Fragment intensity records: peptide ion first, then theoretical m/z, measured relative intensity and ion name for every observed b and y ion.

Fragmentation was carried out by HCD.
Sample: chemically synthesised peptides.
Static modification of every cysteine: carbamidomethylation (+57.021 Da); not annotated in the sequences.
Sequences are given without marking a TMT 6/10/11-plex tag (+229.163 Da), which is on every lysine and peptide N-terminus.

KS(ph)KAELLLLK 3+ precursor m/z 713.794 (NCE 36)
358.268 30 y4(2+)
376.276 999 y1
489.360 529 y2
587.428 250 b1
591.864 40 b4(2+)
602.444 460 y3
693.478 220 y8(2+)
715.528 290 y4
769.470 50 b7(2+)
828.612 240 y5
957.655 210 y6
1028.692 60 y7

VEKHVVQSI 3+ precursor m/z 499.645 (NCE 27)
132.102 60 y1
219.134 180 y2
347.193 140 y3
408.273 30 b3(2+)
446.261 30 y4
476.803 420 b4(2+)
526.337 639 b5(2+)
575.871 999 b6(2+)
639.900 410 b7(2+)
683.416 80 b8(2+)

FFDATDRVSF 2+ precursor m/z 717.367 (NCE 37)
166.086 160 y1
253.118 220 y2
352.187 10 y3
377.239 410 b1
508.288 659 y4
524.307 170 b2
541.777 350 b7(2+)
591.311 50 b8(2+)
623.315 60 y5
634.827 90 b9(2+)
639.334 999 b3
710.371 320 b4
724.362 40 y6
795.400 779 y7
811.419 170 b5
910.427 160 y8
926.446 330 b6
1057.495 220 y9

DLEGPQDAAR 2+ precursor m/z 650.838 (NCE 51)
175.119 789 y1
246.156 90 y2
317.193 529 y3
345.197 999 b1
432.220 40 y4
458.281 330 b2
587.324 390 b3
644.345 480 b4
657.331 30 y6
714.353 100 y7
741.398 10 b5
869.457 10 b6
956.480 30 y9
984.484 20 b7

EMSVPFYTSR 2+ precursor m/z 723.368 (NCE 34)
175.119 440 y1
262.151 140 y2
359.213 430 b1
363.199 70 y3
490.253 220 b2
577.285 509 b3
676.354 999 b4
770.383 519 y6
869.452 130 y7
920.475 390 b6
956.484 200 y8
1083.538 100 b7
1087.524 330 y9
1271.618 80 b9

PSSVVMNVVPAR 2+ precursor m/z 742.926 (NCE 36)
175.119 999 y1
246.156 70 y2
343.209 519 y3
414.255 190 b2
442.277 140 y4
501.287 250 b3
600.355 470 b4
699.424 509 b5
786.429 160 y7
830.464 240 b6
885.497 220 y8
944.507 589 b7
984.566 180 y9
1043.576 350 b8
1071.598 140 y10
1142.644 340 b9
1158.630 130 y11

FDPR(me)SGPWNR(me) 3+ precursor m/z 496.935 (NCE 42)
189.135 220 y1
293.658 20 y4(2+)
303.178 20 y2
377.239 210 b1
450.744 10 y7(2+)
489.257 20 y3
492.266 999 b2
499.270 619 y8(2+)
500.774 20 b7(2+)
586.310 40 y4
643.331 70 y5
730.363 170 y6